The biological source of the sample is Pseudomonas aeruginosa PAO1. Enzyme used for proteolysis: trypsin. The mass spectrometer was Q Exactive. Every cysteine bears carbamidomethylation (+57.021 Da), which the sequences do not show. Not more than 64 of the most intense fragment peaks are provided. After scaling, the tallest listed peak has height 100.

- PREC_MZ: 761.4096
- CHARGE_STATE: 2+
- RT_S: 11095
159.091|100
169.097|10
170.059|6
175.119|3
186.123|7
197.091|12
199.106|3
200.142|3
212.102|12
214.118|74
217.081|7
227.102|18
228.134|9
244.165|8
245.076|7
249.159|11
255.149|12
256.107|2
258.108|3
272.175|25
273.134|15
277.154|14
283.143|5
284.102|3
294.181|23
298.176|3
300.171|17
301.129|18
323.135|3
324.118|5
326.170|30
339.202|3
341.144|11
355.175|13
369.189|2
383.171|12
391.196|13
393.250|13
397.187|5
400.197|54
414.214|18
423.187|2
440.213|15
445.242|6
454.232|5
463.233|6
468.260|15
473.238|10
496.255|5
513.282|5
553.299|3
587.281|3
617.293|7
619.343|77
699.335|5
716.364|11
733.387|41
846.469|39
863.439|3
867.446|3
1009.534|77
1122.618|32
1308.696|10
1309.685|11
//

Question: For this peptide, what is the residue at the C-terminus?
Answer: Residue: lysine (K).

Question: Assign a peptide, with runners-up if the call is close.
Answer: VNWLYINPEVFK
Conf.: 99%

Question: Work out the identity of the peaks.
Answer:
159.091 → Imm-W
1009.534 → y8
619.343 → y5
214.118 → b2
400.197 → b3
733.387 → y6
846.469 → y7
1122.618 → y9
326.170 → PEV internal
272.175 → WL-CO internal
294.181 → y2
414.214 → NWL internal
227.102 → PE internal
301.129 → NW internal
300.171 → WL internal
273.134 → NW-CO internal
440.213 → NPEV internal
277.154 → y2-NH3
393.250 → y3
391.196 → YIN internal
383.171 → b3-NH3
212.102 → NP internal
197.091 → b2-NH3
716.364 → y6-NH3
341.144 → NPE internal
1308.696 → y10
473.238 → PEVF internal
228.134 → IN internal
186.123 → a2
463.233 → WLY internal
496.255 → b4-NH3
513.282 → b4
454.232 → INPE internal
199.106 → PE-CO internal
323.135 → NPE-H2O internal
553.299 → y9-NH3++

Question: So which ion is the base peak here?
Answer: m/z 159.091, ion Imm-W, the immonium ion of tryptophan.